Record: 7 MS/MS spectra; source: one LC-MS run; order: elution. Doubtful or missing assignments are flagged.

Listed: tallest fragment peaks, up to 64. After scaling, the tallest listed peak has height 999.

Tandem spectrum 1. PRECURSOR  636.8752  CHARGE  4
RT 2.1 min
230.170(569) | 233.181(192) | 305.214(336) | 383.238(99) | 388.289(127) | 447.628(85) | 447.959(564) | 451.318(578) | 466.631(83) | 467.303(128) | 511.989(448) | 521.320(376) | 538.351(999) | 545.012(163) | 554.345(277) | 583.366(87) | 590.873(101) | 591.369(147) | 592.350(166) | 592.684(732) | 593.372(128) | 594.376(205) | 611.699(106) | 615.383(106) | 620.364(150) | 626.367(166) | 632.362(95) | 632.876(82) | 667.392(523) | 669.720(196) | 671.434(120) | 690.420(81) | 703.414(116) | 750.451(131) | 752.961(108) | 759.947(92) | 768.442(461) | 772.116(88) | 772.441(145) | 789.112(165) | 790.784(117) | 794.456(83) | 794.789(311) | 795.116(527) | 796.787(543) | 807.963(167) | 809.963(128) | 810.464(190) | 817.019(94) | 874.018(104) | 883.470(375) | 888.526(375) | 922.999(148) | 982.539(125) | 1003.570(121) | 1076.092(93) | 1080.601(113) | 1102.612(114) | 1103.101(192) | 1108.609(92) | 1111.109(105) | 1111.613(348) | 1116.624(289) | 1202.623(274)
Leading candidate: (tmtpro)-K(tmtpro)K(tmtpro)GDGYVDTESK(tmtpro) via the M+1 peak - 99%
Modifications: a TMTpro tag on the N-terminus, a TMTpro tag on K1, a TMTpro tag on K2 and a TMTpro tag on K12; Theoretical neutral mass: 2542.4749 Da; From protein: Selenoprotein W (SELENOW, P63302); Residues: 61-72
Annotation: cleaved tag 305.214 | b(4)^3 447.959 | y(1) 451.318 | b(6)^3 521.320 | y(2) 538.351 | b(7)^3 554.345 | b(8)^3 592.684 | b(9)^3 626.367 | precursor-NH3^4 632.362 | y(3) 667.392 | b(4)^2 671.434 | y(4) 768.442 | y(5) 883.470 | b(8)^2 888.526 | y(6) 982.539 | b(10)^2 1003.570 | y(8) 1202.623

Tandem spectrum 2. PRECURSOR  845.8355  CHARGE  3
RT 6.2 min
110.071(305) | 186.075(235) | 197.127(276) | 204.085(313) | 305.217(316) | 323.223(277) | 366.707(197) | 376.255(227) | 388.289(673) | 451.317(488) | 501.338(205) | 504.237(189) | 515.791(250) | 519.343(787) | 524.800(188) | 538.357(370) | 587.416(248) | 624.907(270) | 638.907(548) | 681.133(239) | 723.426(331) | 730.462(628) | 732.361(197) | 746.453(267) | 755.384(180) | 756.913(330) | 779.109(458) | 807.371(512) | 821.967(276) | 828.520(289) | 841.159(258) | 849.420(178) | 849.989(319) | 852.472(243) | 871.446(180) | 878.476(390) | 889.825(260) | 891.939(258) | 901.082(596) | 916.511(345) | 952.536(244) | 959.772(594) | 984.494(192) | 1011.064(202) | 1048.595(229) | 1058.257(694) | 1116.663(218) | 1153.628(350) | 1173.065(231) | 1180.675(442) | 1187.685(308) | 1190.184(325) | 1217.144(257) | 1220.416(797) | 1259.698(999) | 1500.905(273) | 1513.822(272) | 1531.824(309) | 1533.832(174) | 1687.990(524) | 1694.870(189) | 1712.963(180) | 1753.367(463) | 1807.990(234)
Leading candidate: (tmtpro)-TLPEVK(tmtpro)PNPVEGGASK(tmtpro) - 90%
Modifications: a TMTpro tag on the N-terminus, a TMTpro tag on K6 and a TMTpro tag on K16; Theoretical neutral mass: 2534.4890 Da; Precursor error: -1.7 ppm; From protein: Glutamate--cysteine ligase catalytic subunit (GCLC, P48506); Residues: 156-171
Annotation: y(1) 451.317 | b(2)-H2O 501.338 | y(8)-H2O^2 515.791 | b(2) 519.343 | y(8)^2 524.800 | y(2) 538.357 | b(6)^2 638.907 | y(5) 723.426 | y(6) 852.472 | y(8) 1048.595 | y(10) 1259.698

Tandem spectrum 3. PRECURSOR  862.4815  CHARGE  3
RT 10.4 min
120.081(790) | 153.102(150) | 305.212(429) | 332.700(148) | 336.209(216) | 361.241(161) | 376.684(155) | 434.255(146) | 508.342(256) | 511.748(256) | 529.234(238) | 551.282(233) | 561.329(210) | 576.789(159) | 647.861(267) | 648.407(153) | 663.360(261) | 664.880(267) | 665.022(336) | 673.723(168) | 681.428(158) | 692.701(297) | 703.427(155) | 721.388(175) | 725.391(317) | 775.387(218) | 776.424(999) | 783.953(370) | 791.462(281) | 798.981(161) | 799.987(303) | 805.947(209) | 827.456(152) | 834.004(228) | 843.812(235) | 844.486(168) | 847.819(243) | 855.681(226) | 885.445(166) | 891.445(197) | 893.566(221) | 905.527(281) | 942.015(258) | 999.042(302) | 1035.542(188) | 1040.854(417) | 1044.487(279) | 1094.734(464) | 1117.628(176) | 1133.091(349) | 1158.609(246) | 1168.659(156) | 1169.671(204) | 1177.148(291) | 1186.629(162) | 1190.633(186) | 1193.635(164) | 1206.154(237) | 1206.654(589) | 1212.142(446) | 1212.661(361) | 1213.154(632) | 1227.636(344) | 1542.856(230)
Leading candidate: (tmtpro)-GLDLGGR(me)GGVQVPAVDISSSLGGR - 35%; else something else - 65%
Annotation: cleaved tag 305.212 | b(11)^2 664.880 | b(4) 703.427 | y(8) 776.424 | y(9) 891.445 | y(20)^2 942.015 | y(12) 1158.609 | b(22)-H2O^2 1168.659 | b(23)^2 1206.154 | b(23)^2+i 1206.654

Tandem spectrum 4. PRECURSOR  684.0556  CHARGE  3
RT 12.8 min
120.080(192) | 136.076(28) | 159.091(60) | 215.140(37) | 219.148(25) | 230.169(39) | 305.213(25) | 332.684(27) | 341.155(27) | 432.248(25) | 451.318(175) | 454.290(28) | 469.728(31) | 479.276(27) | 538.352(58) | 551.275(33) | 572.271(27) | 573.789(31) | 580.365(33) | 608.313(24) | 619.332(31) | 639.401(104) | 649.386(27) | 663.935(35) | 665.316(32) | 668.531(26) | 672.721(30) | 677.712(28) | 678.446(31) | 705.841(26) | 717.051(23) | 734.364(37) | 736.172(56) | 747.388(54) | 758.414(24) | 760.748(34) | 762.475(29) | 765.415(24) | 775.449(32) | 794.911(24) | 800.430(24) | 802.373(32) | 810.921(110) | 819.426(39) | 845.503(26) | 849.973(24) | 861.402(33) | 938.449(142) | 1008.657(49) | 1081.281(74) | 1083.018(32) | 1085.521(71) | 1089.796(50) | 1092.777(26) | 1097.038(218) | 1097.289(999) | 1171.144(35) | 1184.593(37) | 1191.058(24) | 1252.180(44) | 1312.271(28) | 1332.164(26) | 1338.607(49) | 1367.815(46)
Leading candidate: (tmtpro)-ENEGFGFVILTSK(tmtpro) via the M+1 peak - 99%
Modifications: a TMTpro tag on the N-terminus and a TMTpro tag on K13; Theoretical neutral mass: 2048.1439 Da; From protein: Membrane-associated guanylate kinase, WW and PDZ domain-containing protein 3 (MAGI3, Q5TCQ9); Residues: 858-870
Annotation: imm F 120.080 | cleaved tag 305.213 | y(1) 451.318 | y(2) 538.352 | y(3) 639.401 | y(9)-H2O^2 649.386 | precursor-H2O^3 677.712 | b(4) 734.364 | b(6) 938.449 | b(7) 1085.521 | b(8) 1184.593

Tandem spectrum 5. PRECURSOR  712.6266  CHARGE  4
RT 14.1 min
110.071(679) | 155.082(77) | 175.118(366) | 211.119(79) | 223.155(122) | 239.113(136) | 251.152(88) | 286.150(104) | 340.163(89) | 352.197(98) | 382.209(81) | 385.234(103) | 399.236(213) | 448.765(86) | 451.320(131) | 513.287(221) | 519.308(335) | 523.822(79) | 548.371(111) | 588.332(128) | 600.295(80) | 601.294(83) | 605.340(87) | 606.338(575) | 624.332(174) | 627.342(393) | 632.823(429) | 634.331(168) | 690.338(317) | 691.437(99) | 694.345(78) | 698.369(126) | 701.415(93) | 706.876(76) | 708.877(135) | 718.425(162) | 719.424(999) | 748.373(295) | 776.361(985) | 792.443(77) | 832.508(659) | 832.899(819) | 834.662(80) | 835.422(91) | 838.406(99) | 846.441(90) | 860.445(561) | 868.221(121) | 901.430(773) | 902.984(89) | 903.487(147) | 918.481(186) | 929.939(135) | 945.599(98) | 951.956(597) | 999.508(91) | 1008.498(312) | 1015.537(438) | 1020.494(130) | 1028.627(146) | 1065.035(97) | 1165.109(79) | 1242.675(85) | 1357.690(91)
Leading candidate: none found

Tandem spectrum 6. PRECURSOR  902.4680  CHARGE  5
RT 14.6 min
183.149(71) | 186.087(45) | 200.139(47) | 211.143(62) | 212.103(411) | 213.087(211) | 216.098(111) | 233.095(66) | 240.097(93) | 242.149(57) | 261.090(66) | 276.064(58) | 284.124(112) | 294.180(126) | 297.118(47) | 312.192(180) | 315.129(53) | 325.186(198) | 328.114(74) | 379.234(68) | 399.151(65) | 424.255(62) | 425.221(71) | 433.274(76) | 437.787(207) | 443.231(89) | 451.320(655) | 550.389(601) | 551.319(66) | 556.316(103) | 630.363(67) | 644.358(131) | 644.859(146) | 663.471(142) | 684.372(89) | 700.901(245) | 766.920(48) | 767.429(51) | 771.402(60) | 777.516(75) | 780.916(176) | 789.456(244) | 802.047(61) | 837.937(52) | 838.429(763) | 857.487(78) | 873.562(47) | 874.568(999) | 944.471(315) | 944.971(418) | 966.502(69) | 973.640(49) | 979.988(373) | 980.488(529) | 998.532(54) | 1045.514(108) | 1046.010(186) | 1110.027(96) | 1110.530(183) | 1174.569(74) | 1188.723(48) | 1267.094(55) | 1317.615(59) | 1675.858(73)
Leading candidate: (tmtpro)-QTRPVQSWLC(cam)DPDAMEQGETPLTMLQSQVPNIVK(tmtpro) via the M+3 peak - 98%
Modifications: a TMTpro tag on the N-terminus, carbamidomethylation on C10 and a TMTpro tag on K34; Theoretical neutral mass: 4504.3050 Da; From protein: Cullin-associated NEDD8-dissociated protein 1 (CAND1, Q86VP6); Residues: 404-437
Annotation: internal PL-CO 183.149 | internal QG 186.087 | internal PL 211.143 | internal PN 212.103 | internal DP 213.087 | internal QS 216.098 | internal TM 233.095 | internal LQ 242.149 | internal ME 261.090 | internal C(cam)D 276.064 | internal PDA 284.124 | internal TPL-H2O 294.180 | internal EQG-H2O 297.118 | internal TPL 312.192 | internal EQG 315.129 | internal PVQ 325.186 | internal DPD 328.114 | internal DPDA 399.151 | internal VPNI 424.255 | b(1) 433.274 | y(5)^2 437.787 | internal PLTM 443.231 | y(1) 451.320 | y(2) 550.389 | b(7)^2 551.319 | internal PLTML 556.316 | b(8)^2 644.358 | b(8)^2+i 644.859 | y(3) 663.471 | internal PLTMLQ 684.372 | b(9)^2 700.901 | y(4) 777.516 | b(10)^2 780.916 | b(11)^2 838.429 | y(5) 874.568 | b(13)^2 944.471 | b(13)^2+i 944.971 | y(6) 973.640 | b(14)^2 979.988 | b(14)^2+i 980.488 | b(15)^2 1045.514 | b(15)^2+i 1046.010 | b(16)^2 1110.027 | b(16)^2+i 1110.530 | y(8) 1188.723 | b(19)^2 1267.094 | b(20)^2 1317.615 | b(11) 1675.858

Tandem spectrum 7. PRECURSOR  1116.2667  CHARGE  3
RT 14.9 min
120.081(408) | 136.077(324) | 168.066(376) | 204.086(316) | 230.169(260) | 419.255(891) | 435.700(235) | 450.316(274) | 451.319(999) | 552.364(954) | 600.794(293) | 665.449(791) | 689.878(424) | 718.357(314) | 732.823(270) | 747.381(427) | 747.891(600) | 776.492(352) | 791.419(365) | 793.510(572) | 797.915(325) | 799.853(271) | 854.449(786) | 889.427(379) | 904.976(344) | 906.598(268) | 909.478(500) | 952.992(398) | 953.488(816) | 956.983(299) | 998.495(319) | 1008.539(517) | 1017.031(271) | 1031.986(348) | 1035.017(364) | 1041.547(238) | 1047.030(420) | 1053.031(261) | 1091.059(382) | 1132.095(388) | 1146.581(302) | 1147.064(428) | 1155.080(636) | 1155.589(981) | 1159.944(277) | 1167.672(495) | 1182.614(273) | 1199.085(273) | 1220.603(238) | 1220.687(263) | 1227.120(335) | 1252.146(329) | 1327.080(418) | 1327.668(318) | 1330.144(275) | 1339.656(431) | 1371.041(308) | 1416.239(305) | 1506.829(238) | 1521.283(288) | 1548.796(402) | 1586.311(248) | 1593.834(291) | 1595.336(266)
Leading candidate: (tmtpro)-NPEEDGK(tmtpro)DTLQC(cam)IAEMLQITK(tmtpro) via the M+1 peak - 99%
Modifications: a TMTpro tag on the N-terminus, a TMTpro tag on K7, carbamidomethylation on C12 and a TMTpro tag on K21; Theoretical neutral mass: 3344.7778 Da; From protein: Phosphatidylinositide phosphatase SAC2 (INPP5F, Q9Y2H2); Residues: 714-734
Annotation: b(1) 419.255 | y(1) 451.319 | y(2) 552.364 | y(3) 665.449 | b(7)^2 689.878 | b(8)^2 747.381 | y(4)-NH3 776.492 | y(4) 793.510 | b(9)^2 797.915 | b(10)^2 854.449 | b(5) 889.427 | y(5) 906.598 | b(11)-H2O^2 909.478 | b(12)^2 998.495 | b(15)-NH3^2 1146.581 | b(15)^2 1155.080 | b(15)^2+i 1155.589 | b(16)^2 1220.603 | y(8)-NH3 1220.687

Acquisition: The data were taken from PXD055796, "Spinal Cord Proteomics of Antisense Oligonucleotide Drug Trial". The sample comes from Homo sapiens. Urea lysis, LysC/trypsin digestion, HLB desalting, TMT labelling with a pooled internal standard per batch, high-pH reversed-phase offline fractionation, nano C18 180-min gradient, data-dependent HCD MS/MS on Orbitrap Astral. Recorded for this sample: run type: fraction series; material: spinal cord tissue; extract: high-pH reversed-phase peptide fraction; fraction: 06. Digestion protease: trypsin. Fragmentation by HCD; spectra measured on Orbitrap Astral.